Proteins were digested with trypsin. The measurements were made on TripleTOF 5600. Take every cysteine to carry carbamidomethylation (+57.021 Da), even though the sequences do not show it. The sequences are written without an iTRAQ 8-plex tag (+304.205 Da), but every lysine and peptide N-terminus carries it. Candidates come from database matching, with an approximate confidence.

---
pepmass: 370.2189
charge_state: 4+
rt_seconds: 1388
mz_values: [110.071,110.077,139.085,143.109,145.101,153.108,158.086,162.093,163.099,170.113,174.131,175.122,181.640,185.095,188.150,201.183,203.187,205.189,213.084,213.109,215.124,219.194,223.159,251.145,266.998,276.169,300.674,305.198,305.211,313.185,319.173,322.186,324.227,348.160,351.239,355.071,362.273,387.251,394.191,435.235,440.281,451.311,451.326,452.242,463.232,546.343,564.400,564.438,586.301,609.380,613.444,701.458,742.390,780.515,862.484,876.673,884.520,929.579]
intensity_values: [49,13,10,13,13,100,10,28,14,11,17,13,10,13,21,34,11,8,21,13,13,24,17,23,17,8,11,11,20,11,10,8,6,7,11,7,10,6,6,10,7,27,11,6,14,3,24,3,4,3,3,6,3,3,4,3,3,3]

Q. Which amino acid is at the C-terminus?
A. The residue is lysine (K).

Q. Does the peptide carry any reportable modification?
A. Yes. Reportable: oxidation on M1.

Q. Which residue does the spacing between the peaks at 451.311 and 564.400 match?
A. Between the peaks lies a gap of 113.089, matching leucine or isoleucine (L/I), for which the residue mass is 113.084.

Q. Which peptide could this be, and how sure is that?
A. M[Oxidation]PDLHLK
ID confidence: firm

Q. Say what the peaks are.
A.
  110.071 immonium H
  305.211 cleaved tag
  351.239 y3^2+
  451.311 y1
  452.242 b1
  564.400 y2
  701.458 y3
  929.579 y5

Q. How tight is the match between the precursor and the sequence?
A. A theoretical m/z of 370.2219 puts the error at -8.0 ppm.

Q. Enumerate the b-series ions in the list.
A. b1.

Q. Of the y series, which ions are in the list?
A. y1, y2, y3 and y5.

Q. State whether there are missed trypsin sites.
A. None.